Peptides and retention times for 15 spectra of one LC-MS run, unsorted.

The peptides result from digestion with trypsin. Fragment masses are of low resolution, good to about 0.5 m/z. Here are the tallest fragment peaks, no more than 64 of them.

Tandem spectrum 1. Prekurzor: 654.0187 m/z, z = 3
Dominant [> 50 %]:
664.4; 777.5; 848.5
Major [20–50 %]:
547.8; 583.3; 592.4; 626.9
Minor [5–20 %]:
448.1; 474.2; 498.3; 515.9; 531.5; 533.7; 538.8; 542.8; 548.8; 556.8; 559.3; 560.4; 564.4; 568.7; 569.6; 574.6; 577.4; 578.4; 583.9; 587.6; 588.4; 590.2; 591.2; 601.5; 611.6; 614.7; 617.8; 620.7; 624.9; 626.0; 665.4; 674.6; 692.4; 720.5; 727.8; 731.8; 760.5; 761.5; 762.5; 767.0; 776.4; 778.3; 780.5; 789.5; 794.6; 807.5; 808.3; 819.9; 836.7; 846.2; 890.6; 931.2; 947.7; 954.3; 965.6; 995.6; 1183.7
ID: VGILHSLSGTM[Oxidation]AISETSLK
Confidence in the match: almost certain, 99%
Peak identities: 664.4 = y6, 848.5 = y8, 777.5 = y7, 592.4 = b12^2+, 547.8 = b11-18^2+, 583.3 = b12-18^2+, 577.4 = y5, 556.8 = b11^2+, 807.5 = b8 or b16^2+, 498.3 = y9^2+, 846.2 = y16^2+, 789.5 = b8-18 or y15^2+, 665.4 = y6 isotope, 720.5 = b7, 965.6 = b10, 1183.7 = b12, 564.4 = y16^3+, 760.5 = y7-17, 931.2 = y18^2+, 560.4 = y5-17, 559.3 = y5-18, 995.6 = y9, 778.3 = y7 isotope
RT (min): 52.4

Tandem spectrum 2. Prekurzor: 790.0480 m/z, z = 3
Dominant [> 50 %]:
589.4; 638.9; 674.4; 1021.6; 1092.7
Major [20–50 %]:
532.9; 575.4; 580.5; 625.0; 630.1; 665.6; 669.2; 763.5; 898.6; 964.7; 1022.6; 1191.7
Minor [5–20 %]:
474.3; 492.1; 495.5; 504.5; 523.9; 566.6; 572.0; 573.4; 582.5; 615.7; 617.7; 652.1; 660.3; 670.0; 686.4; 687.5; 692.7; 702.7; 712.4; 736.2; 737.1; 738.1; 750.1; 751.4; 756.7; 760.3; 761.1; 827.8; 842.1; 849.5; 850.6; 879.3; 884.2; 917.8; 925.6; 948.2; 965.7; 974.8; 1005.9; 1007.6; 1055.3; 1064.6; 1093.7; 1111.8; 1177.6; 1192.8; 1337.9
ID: M[Oxidation]C[Carbamidomethyl]GRDDQQGIVAGDYIVDVLK
Confidence in the match: almost certain, 99%
Peak identities: 1021.6 = y9, 1092.7 = y10, 589.4 = b10^2+, 638.9 = b11^2+, 674.4 = b12^2+, 1191.7 = y11, 532.9 = b9^2+, 580.5 = b10-18^2+, 1022.6 = y9 isotope, 964.7 = y8, 898.6 = b16^2+, 948.2 = b17^2+, 1093.7 = y10 isotope, 849.5 = y7, 1055.3 = b19^2+, 760.3 = b14^2+, 842.1 = b15^2+, 504.5 = b8^2+, 1111.8 = b20^2+, 1177.6 = b10, 573.4 = y5, 1192.8 = y11 isotope, 686.4 = y6, 702.7 = b13^2+, 965.7 = y8 isotope, 1007.6 = b8, 1064.6 = b9, 474.3 = y4, 850.6 = y7 isotope, 687.5 = y6 isotope, 879.3 = b7
RT (min): 65.7

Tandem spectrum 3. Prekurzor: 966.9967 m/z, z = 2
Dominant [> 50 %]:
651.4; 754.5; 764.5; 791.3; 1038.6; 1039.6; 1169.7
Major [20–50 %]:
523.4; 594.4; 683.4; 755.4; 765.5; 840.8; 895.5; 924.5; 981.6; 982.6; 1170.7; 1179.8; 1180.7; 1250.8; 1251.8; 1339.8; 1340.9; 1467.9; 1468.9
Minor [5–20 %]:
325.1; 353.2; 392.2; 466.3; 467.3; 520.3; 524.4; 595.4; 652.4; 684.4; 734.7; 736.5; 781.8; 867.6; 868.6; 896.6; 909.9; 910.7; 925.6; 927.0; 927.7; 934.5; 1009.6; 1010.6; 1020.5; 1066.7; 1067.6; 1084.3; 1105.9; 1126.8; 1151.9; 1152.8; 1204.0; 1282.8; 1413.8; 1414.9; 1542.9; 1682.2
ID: [Gln->pyro-Glu]-QAAVLGAGIMGGGIAYQSASK
Confidence in the match: almost certain, 99%
Peak identities: 1038.6 = y11, 764.5 = b9, 791.3 = y17^2+, 1169.7 = y12, 754.5 = y7, 1039.6 = y11 isotope, 651.4 = b8, 683.4 = y6, 1170.7 = y12 isotope, 765.5 = b9 isotope, 1179.8 = b14, 1180.7 = b14 isotope, 981.6 = y10, 924.5 = y9, 895.5 = b10, 523.4 = b6, 1250.8 = b15, 755.4 = y7 isotope, 594.4 = b7, 1339.8 = y14, 1340.9 = y14 isotope, 1251.8 = b15 isotope, 982.6 = y10 isotope, 1468.9 = y16 isotope, 840.8 = y18^2+, 1467.9 = y16, 734.7 = y16^2+, 466.3 = b5, 896.6 = b10 isotope, 392.2 = y4, 925.6 = y9 isotope, 684.4 = y6 isotope, 652.4 = b8 isotope, 867.6 = y8, 353.2 = b4, 1413.8 = b16, 736.5 = y7-18 or a9, 520.3 = y5, 1414.9 = b16 isotope, 1066.7 = b13, 1067.6 = b13 isotope, 934.5 = b11-18, 524.4 = b6 isotope, 1282.8 = y13, 595.4 = b7 isotope, 1020.5 = y11-18, 1009.6 = b12, 868.6 = y8 isotope
RT (min): 68.9

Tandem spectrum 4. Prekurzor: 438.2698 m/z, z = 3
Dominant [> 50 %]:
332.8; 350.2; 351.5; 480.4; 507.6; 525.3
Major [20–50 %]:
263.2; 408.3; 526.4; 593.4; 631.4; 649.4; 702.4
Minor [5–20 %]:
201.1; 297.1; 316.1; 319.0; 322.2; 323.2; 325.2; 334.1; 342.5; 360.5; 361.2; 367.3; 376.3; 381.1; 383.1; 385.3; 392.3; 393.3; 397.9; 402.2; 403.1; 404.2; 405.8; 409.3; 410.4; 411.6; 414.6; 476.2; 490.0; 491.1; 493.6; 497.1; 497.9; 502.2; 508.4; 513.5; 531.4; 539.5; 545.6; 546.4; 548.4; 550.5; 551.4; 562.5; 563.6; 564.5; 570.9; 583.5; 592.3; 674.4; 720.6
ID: RPLIIAGTSLGSK
Confidence in the match: almost certain, 99%
Peak identities: 480.4 = b4, 332.8 = b6^2+, 593.4 = b5, 649.4 = y7, 297.1 = y6^2+ or b5^2+, 367.3 = b3, 720.6 = y8, 325.2 = y7^2+, 592.3 = y6
RT (min): 42.0

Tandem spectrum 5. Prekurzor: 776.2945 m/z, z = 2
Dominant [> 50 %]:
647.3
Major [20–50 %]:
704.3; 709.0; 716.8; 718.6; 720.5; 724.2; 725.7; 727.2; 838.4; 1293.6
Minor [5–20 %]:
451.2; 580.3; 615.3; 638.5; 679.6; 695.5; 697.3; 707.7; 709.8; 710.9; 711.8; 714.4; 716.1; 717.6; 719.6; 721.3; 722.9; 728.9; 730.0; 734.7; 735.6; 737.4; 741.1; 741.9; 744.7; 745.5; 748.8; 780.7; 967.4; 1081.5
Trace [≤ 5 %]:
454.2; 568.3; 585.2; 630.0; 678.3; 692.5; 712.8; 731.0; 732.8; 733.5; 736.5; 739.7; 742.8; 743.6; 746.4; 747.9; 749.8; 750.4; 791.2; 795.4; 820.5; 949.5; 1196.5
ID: GSNPDNEEEEM[Oxidation]ER
Confidence in the match: almost certain, 99%
Peak identities: 647.3 = y10^2+, 704.3 = y11^2+, 838.4 = y6, 1293.6 = y10, 638.5 = y10-18^2+, 695.5 = y11-18^2+, 967.4 = y7, 1081.5 = y8, 580.3 = y4, 697.3 = b7-17, 714.4 = b7, 451.2 = y3, 1196.5 = y9, 949.5 = y7-18, 568.3 = b6-17, 747.9 = y12^2+, 585.2 = b6, 454.2 = b5-17
RT (min): 16.6

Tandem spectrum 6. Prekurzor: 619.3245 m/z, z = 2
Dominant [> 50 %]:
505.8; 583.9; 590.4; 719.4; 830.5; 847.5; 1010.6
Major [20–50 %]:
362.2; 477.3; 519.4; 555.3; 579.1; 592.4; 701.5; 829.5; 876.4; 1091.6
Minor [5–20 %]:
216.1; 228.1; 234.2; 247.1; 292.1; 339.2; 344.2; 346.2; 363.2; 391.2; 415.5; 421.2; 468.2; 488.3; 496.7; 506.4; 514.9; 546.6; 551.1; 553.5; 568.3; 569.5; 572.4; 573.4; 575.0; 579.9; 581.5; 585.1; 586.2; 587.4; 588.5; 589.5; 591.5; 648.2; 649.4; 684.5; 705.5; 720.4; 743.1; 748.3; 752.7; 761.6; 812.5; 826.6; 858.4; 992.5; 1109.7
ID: AGVYQELDKSK
Confidence in the match: almost certain, 99%
Peak identities: 719.4 = y6, 505.8 = y8^2+, 1010.6 = y8, 583.9 = y10^2+, 847.5 = y7, 830.5 = y7-17, 590.4 = y5, 362.2 = y3, 555.3 = y9^2+, 876.4 = b8, 477.3 = y4, 1091.6 = b10, 829.5 = y7-18, 519.4 = b5, 344.2 = y3-18, 234.2 = y2, 575.0 = y10-18^2+, 1109.7 = y9, 391.2 = b4, 228.1 = b3, 992.5 = y8-18, 572.4 = y5-18, 546.6 = y9-18^2+ or b10^2+, 591.5 = y5 isotope, 858.4 = b8-18, 720.4 = y6 isotope, 216.1 = y2-18
RT (min): 28.2

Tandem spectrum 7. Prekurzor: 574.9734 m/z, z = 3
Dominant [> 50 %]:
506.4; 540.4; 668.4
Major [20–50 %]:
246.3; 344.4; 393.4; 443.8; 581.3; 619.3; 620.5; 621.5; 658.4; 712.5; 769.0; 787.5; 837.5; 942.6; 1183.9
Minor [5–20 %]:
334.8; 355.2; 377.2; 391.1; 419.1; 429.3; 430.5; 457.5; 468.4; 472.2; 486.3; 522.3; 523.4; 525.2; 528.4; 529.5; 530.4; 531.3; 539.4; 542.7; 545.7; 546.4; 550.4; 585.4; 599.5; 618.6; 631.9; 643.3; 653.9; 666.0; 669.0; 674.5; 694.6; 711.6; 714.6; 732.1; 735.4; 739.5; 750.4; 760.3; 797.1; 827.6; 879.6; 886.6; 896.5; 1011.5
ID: SVDALLIDDIQFFAR
Confidence in the match: almost certain, 99%
Peak identities: 668.4 = y5, 540.4 = y4, 506.4 = y8^2+, 619.3 = y10^2+, 393.4 = y3, 769.0 = y13^2+, 942.6 = b9, 712.5 = b7, 246.3 = y2, 599.5 = b6, 1011.5 = y8, 879.6 = y7-17, 711.6 = y12^2+, 896.5 = y7, 739.5 = b13^2+, 486.3 = b5, 355.2 = b4-18, 528.4 = b10^2+, 522.3 = y4-18, 334.8 = y5^2+, 827.6 = b8, 666.0 = b12^2+
RT (min): 73.9

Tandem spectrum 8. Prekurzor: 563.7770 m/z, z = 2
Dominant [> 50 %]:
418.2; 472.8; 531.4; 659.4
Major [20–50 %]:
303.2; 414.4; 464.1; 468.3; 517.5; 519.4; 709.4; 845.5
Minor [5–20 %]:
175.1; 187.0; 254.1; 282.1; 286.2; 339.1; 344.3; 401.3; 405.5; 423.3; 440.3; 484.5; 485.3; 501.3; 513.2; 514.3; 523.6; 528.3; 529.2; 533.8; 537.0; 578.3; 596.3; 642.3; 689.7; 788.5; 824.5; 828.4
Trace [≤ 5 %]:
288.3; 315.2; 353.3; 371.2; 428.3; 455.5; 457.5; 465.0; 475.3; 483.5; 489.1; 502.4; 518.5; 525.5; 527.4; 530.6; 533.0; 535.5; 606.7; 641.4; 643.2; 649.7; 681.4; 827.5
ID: [Gln->pyro-Glu]-QAVADQLDQR
Confidence in the match: almost certain, 99%
Peak identities: 659.4 = y5, 472.8 = y8^2+, 418.2 = y3, 531.4 = y4, 709.4 = b7, 303.2 = y2, 845.5 = y7, 468.3 = b5, 414.4 = y7-18^2+, 596.3 = b6, 286.2 = y2-17, 423.3 = y7^2+, 642.3 = y5-17, 282.1 = b3, 513.2 = y4-18, 254.1 = a3, 824.5 = b8, 828.4 = y7-17, 175.1 = y1, 401.3 = y3-17, 578.3 = b6-18, 827.5 = y7-18, 643.2 = y5-17 isotope, 353.3 = b4, 641.4 = y5-18, 681.4 = a7
RT (min): 34.6

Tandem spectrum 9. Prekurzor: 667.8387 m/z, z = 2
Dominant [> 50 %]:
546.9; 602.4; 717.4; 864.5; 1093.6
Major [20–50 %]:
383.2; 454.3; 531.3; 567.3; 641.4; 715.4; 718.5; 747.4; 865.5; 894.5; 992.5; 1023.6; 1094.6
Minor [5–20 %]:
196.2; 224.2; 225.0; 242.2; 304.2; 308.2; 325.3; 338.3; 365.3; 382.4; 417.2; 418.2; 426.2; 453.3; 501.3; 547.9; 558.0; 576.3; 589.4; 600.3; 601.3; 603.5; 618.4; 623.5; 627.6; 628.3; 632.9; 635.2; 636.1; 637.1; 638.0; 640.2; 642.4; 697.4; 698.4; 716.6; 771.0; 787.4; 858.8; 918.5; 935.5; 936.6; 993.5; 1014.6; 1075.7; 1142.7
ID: QLTGAFDANIER
Confidence in the match: almost certain, 99%
Peak identities: 864.5 = y7, 717.4 = y6, 602.4 = y5, 1093.6 = y10, 865.5 = y7 isotope, 531.3 = y4, 992.5 = y9, 454.3 = b5-17, 1094.6 = y10 isotope, 718.5 = y6 isotope, 383.2 = b4-17, 715.4 = b7-18, 603.5 = y5 isotope, 993.5 = y9 isotope, 601.3 = b6-17, 935.5 = y8, 417.2 = y3, 304.2 = y2, 1014.6 = b10-17, 618.4 = b6, 453.3 = b5-18, 716.6 = b7-18 isotope, 382.4 = b4-18, 936.6 = y8 isotope, 225.0 = b2-17, 787.4 = b8-17, 325.3 = b3-18, 1142.7 = b11-18, 242.2 = b2, 224.2 = b2-18, 600.3 = b6-18, 1075.7 = y10-18
RT (min): 45.7

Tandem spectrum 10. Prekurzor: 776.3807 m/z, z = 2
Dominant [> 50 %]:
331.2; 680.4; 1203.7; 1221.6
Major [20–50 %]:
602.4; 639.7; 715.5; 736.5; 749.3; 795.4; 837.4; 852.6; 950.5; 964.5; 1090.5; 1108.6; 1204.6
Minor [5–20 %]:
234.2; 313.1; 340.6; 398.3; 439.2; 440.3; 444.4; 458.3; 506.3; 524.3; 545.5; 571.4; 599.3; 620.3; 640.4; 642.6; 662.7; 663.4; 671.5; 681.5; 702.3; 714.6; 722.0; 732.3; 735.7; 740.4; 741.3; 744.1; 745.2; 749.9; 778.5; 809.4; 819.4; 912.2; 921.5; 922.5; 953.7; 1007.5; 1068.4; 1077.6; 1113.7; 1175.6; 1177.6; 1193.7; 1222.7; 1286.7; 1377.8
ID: [Gln->pyro-Glu]-QVGGNC[Carbamidomethyl]THLGTIPSK
Confidence in the match: almost certain, 99%
Peak identities: 1203.7 = b12-18, 331.2 = y3, 1221.6 = b12, 602.4 = y6, 950.5 = b9, 1090.5 = b11-18, 837.4 = b8, 852.6 = y8, 715.5 = y7, 1108.6 = b11, 953.7 = y9, 1007.5 = b10, 439.2 = b5, 809.4 = a8, 1222.7 = b12 isotope, 444.4 = y4, 599.3 = b6, 1113.7 = y10, 671.5 = y13^2+, 234.2 = y2, 545.5 = y5, 571.4 = a6, 819.4 = b8-18, 1193.7 = a12
RT (min): 39.7

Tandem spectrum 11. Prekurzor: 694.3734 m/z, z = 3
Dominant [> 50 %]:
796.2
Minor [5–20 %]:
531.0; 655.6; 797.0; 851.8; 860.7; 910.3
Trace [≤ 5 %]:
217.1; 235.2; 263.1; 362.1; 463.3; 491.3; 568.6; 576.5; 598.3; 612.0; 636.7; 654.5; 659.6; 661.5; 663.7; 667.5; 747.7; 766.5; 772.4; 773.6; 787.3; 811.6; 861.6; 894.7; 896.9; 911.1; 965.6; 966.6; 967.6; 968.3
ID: FDVEPLASASVAQVHAAQLK
Confidence in the match: almost certain, 99%
Peak identities: 796.2 = y16^2+, 860.7 = y17^2+, 910.3 = y18^2+, 531.0 = y16^3+, 655.6 = y13^2+, 491.3 = b4, 667.5 = y6, 263.1 = b2, 967.6 = y19^2+, 772.4 = b7, 362.1 = b3, 965.6 = y9, 463.3 = a4, 612.0 = y12^2+, 747.7 = y15^2+, 966.6 = y9 isotope
RT (min): 59.8

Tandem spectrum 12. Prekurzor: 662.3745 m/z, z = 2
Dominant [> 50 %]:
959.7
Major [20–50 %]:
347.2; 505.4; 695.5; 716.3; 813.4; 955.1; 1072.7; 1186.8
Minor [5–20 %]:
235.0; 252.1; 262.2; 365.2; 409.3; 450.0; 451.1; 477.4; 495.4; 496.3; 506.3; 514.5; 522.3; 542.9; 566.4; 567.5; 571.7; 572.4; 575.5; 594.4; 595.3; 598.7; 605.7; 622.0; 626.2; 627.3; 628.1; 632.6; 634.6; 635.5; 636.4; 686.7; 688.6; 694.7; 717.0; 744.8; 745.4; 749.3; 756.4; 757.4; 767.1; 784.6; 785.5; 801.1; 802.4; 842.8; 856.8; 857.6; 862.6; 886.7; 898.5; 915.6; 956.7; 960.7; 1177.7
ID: HNLPLLNIFDK
Confidence in the match: almost certain, 99%
Peak identities: 959.7 = y8, 1072.7 = y9, 347.2 = b3-18, 1186.8 = y10, 252.1 = b2, 784.6 = b7-18, 749.3 = y6, 365.2 = b3, 802.4 = b7, 1177.7 = b10, 688.6 = b6, 636.4 = y5, 575.5 = b5, 898.5 = b8-17, 785.5 = b7-18 isotope, 862.6 = y7, 409.3 = y3, 235.0 = b2-17, 522.3 = y4, 915.6 = b8, 960.7 = y8 isotope, 262.2 = y2
RT (min): 67.8

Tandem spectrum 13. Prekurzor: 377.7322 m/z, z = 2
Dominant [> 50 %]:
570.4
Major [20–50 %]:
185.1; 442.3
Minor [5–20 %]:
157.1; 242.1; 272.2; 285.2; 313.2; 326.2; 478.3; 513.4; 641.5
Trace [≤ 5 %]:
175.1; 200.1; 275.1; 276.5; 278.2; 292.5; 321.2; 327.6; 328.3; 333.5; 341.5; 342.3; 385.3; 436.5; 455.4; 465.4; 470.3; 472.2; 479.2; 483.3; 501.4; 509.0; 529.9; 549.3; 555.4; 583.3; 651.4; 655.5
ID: LAGAGLPR
Confidence in the match: almost certain, 99%
Peak identities: 570.4 = y6, 442.3 = y4, 185.1 = b2, 157.1 = a2 or y1-18, 313.2 = b4, 285.2 = a4, 641.5 = y7, 242.1 = b3, 272.2 = y2, 513.4 = y5, 483.3 = b6, 385.3 = y3, 342.3 = a5, 321.2 = y7^2+, 465.4 = b6-18
RT (min): 28.3

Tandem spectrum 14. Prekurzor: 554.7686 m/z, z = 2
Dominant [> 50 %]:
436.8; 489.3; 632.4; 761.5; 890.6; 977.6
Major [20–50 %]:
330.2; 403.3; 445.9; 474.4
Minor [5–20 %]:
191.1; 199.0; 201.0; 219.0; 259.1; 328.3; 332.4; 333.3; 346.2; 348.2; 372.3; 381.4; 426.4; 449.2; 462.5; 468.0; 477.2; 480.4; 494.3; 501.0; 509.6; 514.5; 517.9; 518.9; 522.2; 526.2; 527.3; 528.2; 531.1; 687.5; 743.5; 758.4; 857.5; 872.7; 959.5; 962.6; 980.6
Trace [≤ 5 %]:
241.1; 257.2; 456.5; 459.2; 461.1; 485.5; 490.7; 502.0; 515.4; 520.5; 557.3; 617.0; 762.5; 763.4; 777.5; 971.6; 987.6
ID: MSEESAAAGKK
Confidence in the match: almost certain, 99%
Peak identities: 632.4 = y7, 489.3 = y10^2+, 761.5 = y8, 890.6 = y9, 436.8 = y9-18^2+, 977.6 = y10, 474.4 = y5, 445.9 = y9^2+, 403.3 = y4, 330.2 = b3-18, 480.4 = y10-18^2+, 348.2 = b3, 332.4 = y3, 477.2 = b4, 381.4 = y8^2+, 219.0 = b2, 191.1 = a2, 743.5 = y8-18, 449.2 = a4, 962.6 = b10, 959.5 = y10-18, 257.2 = y2-18, 762.5 = y8 isotope, 777.5 = b8, 459.2 = b4-18
RT (min): 11.6

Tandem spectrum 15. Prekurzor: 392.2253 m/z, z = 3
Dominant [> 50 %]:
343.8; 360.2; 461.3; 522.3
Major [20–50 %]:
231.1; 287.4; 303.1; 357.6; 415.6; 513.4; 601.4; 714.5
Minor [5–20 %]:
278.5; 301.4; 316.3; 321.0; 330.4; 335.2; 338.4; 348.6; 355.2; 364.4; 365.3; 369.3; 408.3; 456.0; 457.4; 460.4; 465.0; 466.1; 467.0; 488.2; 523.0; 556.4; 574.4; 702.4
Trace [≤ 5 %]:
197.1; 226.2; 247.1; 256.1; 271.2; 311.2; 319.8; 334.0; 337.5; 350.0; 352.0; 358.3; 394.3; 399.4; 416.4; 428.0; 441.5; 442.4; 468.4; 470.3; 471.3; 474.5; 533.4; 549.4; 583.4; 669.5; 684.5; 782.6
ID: MDKLIITGGAR
Confidence in the match: almost certain, 99%
Peak identities: 461.3 = y5, 360.2 = y4, 522.3 = y10^2+, 601.4 = b5, 357.6 = b6^2+, 231.1 = y5^2+, 303.1 = y3, 513.4 = y10-18^2+, 714.5 = b6, 408.3 = b7^2+, 465.0 = y9^2+, 335.2 = y7-18^2+, 574.4 = y6, 456.0 = y9-18^2+, 247.1 = b2
RT (min): 36.0